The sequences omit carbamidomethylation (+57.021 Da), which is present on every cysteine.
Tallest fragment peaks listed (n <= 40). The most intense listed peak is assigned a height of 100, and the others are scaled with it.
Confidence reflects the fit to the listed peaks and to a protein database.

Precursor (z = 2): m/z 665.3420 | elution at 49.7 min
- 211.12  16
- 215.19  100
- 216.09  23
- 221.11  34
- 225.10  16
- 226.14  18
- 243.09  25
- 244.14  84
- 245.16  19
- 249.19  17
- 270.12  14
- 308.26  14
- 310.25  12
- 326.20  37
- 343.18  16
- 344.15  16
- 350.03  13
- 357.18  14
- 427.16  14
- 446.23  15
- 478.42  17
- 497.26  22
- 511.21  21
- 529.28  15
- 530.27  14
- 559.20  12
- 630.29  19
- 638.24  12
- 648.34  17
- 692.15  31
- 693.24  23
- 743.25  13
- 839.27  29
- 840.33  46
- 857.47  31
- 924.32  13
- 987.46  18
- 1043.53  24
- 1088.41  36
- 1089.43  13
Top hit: EITFFYADVPK
Certainty: firm
Other contenders: n/a
Formula: C65H92N12O18 | Share of listed intensity explained: 46% | Backbone bonds with an ion: 7 of 10 | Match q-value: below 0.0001 | Observed mass: 1328.669 Da | Residues the ladder does not order: E1-I2, A7-D8, P10-K11
Interpreted peaks: 215.19: a(2), 225.10: b(2)-18, 226.14: y(2)-18, 243.09: b(2), 244.14: y(2), 326.20: b(3)-18 or y(3)-17, 343.18: y(3), 344.15: b(3), 511.21: y(5)-18, 529.28: y(5), 638.24: b(5), 692.15: y(6), 839.27: y(7), 987.46: b(8)

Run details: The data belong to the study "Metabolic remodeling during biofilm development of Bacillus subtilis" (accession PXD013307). Material from Bacillus subtilis subsp. subtilis NCIB 3610 = ATCC 6051 = DSM 10 was analysed. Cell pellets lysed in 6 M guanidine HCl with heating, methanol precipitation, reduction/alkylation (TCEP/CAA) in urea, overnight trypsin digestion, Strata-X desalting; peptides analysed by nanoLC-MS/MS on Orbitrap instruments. The sample: strain: NCIB 3610; material: pellicle biofilm cells; time: 28 h. Digest: trypsin. Fragmentation | HCD. MS2 resolution: low (0.5 m/z tolerance).